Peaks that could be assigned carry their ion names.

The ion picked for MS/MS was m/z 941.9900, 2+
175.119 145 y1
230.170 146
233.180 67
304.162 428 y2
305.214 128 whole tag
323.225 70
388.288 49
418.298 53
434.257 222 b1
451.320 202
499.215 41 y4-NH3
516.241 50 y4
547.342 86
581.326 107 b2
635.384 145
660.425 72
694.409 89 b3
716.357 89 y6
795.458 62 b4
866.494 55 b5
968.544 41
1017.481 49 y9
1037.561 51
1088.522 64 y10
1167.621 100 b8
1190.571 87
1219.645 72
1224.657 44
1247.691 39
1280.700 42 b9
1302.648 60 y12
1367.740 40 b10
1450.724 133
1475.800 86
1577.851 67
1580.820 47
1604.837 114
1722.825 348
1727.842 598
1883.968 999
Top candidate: (+304.21)-EFLTATAELSPDER
ID confidence: almost certain
Modifications: a TMTpro tag on the N-terminus
Error: +0.5 ppm
Intensity explained: 33%
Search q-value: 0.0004
Species: Python bivittatus

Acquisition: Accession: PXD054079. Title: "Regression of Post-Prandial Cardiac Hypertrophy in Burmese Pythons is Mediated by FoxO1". The biological material was derived from Python bivittatus. The sample: material: heart ventricle tissue; mixed: pooled feeding timepoints (TMT multiplex). The proteins underwent trypsin digestion. Acquired on Q Exactive HF-X. Peaks come from MaxQuant's processed lists, in which most multiply charged fragments are given as 1+.